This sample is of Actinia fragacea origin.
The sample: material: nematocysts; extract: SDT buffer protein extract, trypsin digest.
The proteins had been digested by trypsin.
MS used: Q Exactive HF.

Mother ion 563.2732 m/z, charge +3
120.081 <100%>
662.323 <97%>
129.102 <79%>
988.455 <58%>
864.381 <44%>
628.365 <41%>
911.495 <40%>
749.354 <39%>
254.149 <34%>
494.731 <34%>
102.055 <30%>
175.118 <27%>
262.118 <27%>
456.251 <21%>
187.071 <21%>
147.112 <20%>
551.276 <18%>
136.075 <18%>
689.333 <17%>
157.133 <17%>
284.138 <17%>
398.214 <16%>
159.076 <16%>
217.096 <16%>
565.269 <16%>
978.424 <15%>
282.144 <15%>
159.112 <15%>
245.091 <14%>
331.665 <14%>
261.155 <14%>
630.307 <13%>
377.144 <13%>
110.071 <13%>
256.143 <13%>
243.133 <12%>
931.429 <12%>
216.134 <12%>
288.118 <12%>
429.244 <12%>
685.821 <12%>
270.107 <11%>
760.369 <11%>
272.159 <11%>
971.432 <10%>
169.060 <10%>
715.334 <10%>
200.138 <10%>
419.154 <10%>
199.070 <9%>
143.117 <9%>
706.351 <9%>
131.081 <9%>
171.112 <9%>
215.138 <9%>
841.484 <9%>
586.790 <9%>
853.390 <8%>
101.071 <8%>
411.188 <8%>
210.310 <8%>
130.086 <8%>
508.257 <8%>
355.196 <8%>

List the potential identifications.
EGIESAIGGNAYQHNK 99%

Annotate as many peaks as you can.
129.10: y1-H2O | 988.46: y9 | 494.73: y9 2+ | 102.06: a1 | 187.07: b2 | 147.11: y1 | 551.28: y10 2+ | 136.08: imm. Y | 689.33: y5 | 398.21: y3 | 159.08: a2 | 282.14: b3-H2O | 261.16: y2 | 630.31: y12 2+ | 110.07: imm. H | 931.43: y8 | 288.12: int. ESA | 685.82: y13-H2O 2+ | 270.11: int. ESA-H2O | 760.37: y6 | 272.16: a3 | 971.43: y9-NH3 | 169.06: b2-H2O | 131.08: y2 2+ | 586.79: y11 2+ | 101.07: imm. Q | 411.19: b4-H2O | 130.09: y1-NH3 | 508.26: y4-H2O